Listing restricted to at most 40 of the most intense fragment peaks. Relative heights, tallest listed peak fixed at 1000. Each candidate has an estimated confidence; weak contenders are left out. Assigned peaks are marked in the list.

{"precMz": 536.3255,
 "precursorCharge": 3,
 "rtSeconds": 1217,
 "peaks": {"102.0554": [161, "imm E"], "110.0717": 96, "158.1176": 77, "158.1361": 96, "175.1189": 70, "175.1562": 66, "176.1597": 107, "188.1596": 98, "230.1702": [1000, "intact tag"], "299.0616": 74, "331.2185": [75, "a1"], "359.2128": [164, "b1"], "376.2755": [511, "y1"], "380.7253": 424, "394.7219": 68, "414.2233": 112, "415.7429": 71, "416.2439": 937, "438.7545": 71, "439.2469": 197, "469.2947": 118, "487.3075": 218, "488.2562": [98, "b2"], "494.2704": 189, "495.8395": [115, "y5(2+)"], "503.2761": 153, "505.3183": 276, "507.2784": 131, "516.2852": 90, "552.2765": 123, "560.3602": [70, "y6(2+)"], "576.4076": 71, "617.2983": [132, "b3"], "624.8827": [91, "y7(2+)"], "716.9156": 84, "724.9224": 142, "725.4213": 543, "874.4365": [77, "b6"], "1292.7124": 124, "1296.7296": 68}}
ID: [TMT6plex]-EEETGVK[TMT6plex]K[TMT6plex]
Estimated confidence: 99%
Modifications: a TMT 6/10/11-plex tag on the N-terminus, a TMT 6/10/11-plex tag on K7 and a TMT 6/10/11-plex tag on K8 | Formula: C62[13C]12H126N13[15N]3O22 | Monoisotopic mass: 1605.9546 Da | Precursor mass error: +0.0 ppm | Share of listed intensity explained: 34% | Cleavages seen: 5 of 7

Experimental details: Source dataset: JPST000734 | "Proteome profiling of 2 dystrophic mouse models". Sample: Mus musculus. The sample: strain: C57BL/6 background; material: tibialis anterior muscle; health: mixed: healthy and Duchenne muscular dystrophy models; multiplexed genotypes: wild type, mdx, mdx52 (3 mice each); fraction: IEF fraction 68. The peptides come from proteins digested with trypsin. Instrument: Q Exactive, HCD.